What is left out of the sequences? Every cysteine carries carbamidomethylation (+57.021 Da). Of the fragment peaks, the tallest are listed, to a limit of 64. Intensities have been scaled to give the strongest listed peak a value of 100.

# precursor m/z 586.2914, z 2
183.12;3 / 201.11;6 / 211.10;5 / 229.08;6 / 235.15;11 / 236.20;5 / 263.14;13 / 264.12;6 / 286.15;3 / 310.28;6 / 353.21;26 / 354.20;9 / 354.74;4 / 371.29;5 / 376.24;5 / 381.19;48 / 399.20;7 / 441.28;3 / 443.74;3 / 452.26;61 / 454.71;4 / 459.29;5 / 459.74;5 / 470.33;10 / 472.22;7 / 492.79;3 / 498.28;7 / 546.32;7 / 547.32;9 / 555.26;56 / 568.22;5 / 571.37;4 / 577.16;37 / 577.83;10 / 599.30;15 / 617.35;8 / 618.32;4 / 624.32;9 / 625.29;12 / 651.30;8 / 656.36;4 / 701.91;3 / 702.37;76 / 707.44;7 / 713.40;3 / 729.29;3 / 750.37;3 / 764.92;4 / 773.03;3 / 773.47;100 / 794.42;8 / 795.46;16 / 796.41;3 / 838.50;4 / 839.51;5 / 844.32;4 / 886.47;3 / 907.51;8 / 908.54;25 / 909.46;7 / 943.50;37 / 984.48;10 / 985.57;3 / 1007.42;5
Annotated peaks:
y2: 310.28
y3: 441.28
y4: 498.28
y5: 555.26
y6: 702.37
y7: 773.47
y8: 886.47
y8++: 443.74
y9: 943.50
b2: 229.08
b3: 286.15
b4: 399.20
b5: 470.33
b6: 617.35
b2-H2O: 211.10
b4-H2O: 381.19
b5-H2O: 452.26
b6-H2O: 599.30
b7-H2O: 656.36
b8-H2O: 713.40
b10-H2O: 1007.42
a2: 201.11
a4: 371.29
p-H2O++: 577.16
b6 iso1: 618.32
Peptide: EVGLAFGGMYK, 0.99
Modified residues: none | Chemical formula: C54H82N12O15S | Bond coverage: 8 of 10 | Precursor neutral mass: 1170.568 Da

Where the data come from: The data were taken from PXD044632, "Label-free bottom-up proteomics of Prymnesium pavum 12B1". The sample was taken from Prymnesium parvum. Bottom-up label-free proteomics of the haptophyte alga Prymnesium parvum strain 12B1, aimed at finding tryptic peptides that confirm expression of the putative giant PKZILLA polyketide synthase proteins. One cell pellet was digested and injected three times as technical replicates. Sample conditions: strain: 12B1; material: lyophilized cell pellet; extract: tryptic peptides (urea/SDS lysate). Protein digestion was performed with trypsin. The mass spectrometer used was Orbitrap Fusion, with CID as the fragmentation method. Fragment masses are of low resolution, good to about 0.5 m/z.